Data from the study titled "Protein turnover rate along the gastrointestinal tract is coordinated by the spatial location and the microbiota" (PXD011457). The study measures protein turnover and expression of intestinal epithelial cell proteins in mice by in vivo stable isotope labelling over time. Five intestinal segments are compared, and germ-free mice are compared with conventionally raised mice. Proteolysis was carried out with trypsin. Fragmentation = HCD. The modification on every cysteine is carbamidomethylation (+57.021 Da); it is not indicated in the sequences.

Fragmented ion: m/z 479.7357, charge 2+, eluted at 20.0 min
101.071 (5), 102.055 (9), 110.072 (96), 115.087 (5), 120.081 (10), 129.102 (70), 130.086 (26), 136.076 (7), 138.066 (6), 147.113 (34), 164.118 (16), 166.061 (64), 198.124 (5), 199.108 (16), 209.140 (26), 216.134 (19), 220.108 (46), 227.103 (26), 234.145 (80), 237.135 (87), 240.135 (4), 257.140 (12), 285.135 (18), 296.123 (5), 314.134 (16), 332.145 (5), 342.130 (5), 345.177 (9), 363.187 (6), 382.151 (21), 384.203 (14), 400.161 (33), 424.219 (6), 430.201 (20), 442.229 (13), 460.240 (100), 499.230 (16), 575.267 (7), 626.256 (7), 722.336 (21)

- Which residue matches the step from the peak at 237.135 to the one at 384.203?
  The spacing of 147.068 matches phenylalanine (F), whose residue mass is 147.068.

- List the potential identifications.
  VHFDPESK
Confidence in the match: confident, 99%

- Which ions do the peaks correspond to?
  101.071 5 ?
102.055 9 immonium E
110.072 96 immonium H
115.087 5 ?
120.081 10 immonium F
129.102 70 y1-H2O
130.086 26 y1-NH3
136.076 7 ?
138.066 6 ?
147.113 34 y1
164.118 16 ?
166.061 64 ?
198.124 5 ?
199.108 16 int(PE-CO)
209.140 26 a2
216.134 19 y2-H2O
220.108 46 ?
227.103 26 int(PE)
234.145 80 y2
237.135 87 b2
240.135 4 ?
257.140 12 int(HF-CO)
285.135 18 int(HF)
296.123 5 int(PES-H2O)
314.134 16 int(PES)
332.145 5 ?
342.130 5 int(DPE)
345.177 9 y3-H2O
363.187 6 y3
382.151 21 ?
384.203 14 b3
400.161 33 int(HFD)
424.219 6 ?
430.201 20 y7++
442.229 13 y4-H2O
460.240 100 y4
499.230 16 b4
575.267 7 y5
626.256 7 ?
722.336 21 y6

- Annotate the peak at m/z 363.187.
  That peak, m/z 363.187, is y3: the last 3 residues (ESK), charge 1+.

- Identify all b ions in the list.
  b2, b3 and b4.